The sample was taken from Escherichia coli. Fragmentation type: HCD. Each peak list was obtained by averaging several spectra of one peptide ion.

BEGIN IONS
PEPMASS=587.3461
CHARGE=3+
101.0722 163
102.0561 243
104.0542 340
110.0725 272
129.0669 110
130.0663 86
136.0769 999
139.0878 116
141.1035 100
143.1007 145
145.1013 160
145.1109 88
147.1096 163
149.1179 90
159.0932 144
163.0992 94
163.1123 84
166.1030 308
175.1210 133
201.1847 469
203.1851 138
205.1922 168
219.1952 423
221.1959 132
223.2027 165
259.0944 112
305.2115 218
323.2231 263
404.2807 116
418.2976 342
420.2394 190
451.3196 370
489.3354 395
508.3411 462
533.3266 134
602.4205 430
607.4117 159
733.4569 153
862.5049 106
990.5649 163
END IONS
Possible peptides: {"[iTRAQ8plex]-LAIMEQYVGK[iTRAQ8plex]": "99%"}
Modified residues: an iTRAQ 8-plex tag on the N-terminus and an iTRAQ 8-plex tag on K10; Share of listed intensity explained: 51%; Backbone bonds with an ion: 9 of 9; Protein: Putative gluconeogenesis factor (ybhK, P75767); Protein's organism: Escherichia coli
Fragment assignments: 101.0722 immonium Q, 102.0561 immonium E, 104.0542 immonium M, 136.0769 immonium Y, 305.2115 tag ion, 418.2976 b1, 451.3196 y1, 489.3354 b2, 508.3411 y2, 602.4205 b3, 607.4117 y3, 733.4569 b4, 862.5049 b5, 990.5649 b6